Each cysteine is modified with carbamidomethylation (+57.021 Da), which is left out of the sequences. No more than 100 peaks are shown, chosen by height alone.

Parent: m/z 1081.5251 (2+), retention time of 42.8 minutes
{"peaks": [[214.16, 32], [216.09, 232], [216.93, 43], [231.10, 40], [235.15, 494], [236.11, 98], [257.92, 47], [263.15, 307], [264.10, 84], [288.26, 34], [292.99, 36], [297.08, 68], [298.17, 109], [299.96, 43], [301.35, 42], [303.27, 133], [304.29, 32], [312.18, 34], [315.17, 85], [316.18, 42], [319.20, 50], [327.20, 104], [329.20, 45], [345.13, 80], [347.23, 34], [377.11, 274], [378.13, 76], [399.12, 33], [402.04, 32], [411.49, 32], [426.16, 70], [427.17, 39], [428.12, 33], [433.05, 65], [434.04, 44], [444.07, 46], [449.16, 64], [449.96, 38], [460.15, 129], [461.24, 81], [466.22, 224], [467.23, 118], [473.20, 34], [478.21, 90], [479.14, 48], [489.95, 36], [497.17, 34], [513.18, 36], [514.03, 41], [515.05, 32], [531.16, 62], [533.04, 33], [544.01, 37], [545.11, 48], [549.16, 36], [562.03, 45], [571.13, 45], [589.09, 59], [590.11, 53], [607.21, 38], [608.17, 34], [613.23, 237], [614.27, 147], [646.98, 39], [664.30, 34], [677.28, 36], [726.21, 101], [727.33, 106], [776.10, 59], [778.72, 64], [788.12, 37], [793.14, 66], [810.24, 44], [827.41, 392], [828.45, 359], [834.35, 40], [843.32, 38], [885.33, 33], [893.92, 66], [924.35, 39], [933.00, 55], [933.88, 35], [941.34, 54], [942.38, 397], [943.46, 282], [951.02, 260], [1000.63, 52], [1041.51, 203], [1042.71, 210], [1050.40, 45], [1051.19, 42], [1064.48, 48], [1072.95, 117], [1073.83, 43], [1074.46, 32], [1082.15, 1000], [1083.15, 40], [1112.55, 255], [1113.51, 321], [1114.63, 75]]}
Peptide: YVNTEGEQEAVDTLFYKR, probability 99%
Chemical formula: C96H144N24O33
Calculated mass: 2161.0328 Da
Matched intensity: 37%
Bonds covered: 13 of 17
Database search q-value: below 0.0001
Peak assignments: {"303.27": "y2", "466.22": "y3", "613.23": "y4", "827.41": "y6", "942.38": "y7", "1041.51": "y8", "1112.55": "y9", "263.15": "b2", "377.11": "b3", "478.21": "b4", "607.21": "b5", "664.30": "b6", "793.14": "b7", "1050.40": "b9", "449.16": "y3-NH3", "924.35": "y7-H2O", "460.15": "b4-H2O", "235.15": "a2", "378.13": "b3 iso1", "943.46": "y7 iso1"}

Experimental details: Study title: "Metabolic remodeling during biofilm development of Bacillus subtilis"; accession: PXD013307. The sample was prepared from Bacillus subtilis subsp. subtilis NCIB 3610 = ATCC 6051 = DSM 10. The sample: strain: NCIB 3610; material: pellicle biofilm cells; time: 32 h. Proteins were proteolysed with trypsin. Which fragmentation method? HCD. MS2 resolution: low (0.5 m/z tolerance).